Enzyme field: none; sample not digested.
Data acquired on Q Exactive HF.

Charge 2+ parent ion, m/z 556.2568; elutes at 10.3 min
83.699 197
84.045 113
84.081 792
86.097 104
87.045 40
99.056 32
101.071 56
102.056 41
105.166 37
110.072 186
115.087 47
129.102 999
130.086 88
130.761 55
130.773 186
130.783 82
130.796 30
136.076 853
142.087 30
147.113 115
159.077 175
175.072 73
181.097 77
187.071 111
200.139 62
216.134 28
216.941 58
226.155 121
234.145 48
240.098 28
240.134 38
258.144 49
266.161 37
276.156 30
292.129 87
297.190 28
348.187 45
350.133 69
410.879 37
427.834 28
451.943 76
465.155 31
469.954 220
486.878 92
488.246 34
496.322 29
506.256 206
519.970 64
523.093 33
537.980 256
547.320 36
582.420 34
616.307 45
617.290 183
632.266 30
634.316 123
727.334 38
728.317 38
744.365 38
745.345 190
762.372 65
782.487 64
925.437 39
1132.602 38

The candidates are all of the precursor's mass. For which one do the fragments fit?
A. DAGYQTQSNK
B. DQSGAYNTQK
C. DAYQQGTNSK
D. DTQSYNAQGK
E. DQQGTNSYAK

C: DAYQQGTNSK. Matched b and y fragment ions: 4 for A, 1 for B, 9 for C, 1 for D and 1 for E.

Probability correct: 99%
Peak annotations:
imm(Q-NH3): 84.045
imm(K-NH3): 84.081
imm(Q): 101.071
y1-H2O: 129.102
y1-NH3: 130.086
imm(Y): 136.076
y1: 147.113
a2: 159.077
b2: 187.071
y2-H2O: 216.134
y2: 234.145
y3: 348.187
b3: 350.133
y5-H2O: 488.246
y5: 506.256
y6-H2O: 616.307
y6-NH3: 617.290
y6: 634.316
y7-H2O: 744.365
y7-NH3: 745.345
y7: 762.372
y8: 925.437